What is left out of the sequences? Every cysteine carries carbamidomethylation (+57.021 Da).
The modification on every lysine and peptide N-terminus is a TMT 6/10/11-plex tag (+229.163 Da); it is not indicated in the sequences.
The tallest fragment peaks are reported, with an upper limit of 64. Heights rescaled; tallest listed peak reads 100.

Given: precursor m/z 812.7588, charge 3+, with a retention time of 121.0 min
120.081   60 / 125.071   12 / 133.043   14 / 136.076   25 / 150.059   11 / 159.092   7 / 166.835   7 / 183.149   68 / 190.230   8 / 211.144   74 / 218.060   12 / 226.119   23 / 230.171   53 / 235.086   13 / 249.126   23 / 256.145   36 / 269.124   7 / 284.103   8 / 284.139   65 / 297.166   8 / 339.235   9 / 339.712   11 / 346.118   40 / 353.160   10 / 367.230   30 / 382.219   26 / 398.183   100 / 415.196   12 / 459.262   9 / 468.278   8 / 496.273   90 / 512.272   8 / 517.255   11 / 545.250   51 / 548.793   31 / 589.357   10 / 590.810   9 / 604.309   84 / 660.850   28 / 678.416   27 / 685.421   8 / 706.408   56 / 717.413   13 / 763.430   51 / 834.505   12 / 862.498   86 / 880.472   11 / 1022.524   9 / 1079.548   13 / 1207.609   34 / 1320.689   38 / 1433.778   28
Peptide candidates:
  HEPIGVCGQIIPWNFPLVM - 0.99
Modifications: only the fixed ones; Chemical formula: C111[13C]4H175N26[15N]O27S2; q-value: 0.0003; Protein match: Retinal dehydrogenase 2 (aldh1a2, Q90XS8); Location: 174-192; Organism: Danio rerio; Observed mass: 2435.255 Da; Peptide ends: one end was not made by the enzyme
Peak labels:
* 120.081 = Imm-F
* 133.043 = Imm-C(cam)
* 150.059 = y1
* 159.092 = Imm-W
* 183.149 = internal-PI-CO
* 211.144 = internal-PI
* 218.060 = internal-CG
* 230.171 = cleaved tag
* 249.126 = y2
* 256.145 = internal-PW-CO
* 284.139 = internal-PW
* 297.166 = b3 2+
* 339.235 = a1
* 346.118 = internal-CGQ
* 367.230 = b1
* 382.219 = b5 2+
* 398.183 = internal-PWN
* 459.262 = y4
* 468.278 = a2
* 496.273 = b2
* 545.250 = internal-PWNF
* 604.309 = b9 2+
* 660.850 = b10 2+
* 678.416 = a4
* 706.408 = b4
* 763.430 = b5
* 834.505 = a6
* 862.498 = b6
* 1022.524 = b7
* 1079.548 = b8
* 1207.609 = b9
* 1320.689 = b10
* 1433.778 = b11

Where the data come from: Sample source (organism): Danio rerio. The sample: material: testis; time: 21 days exposure. The proteins had been digested by trypsin. Instrument | Q Exactive.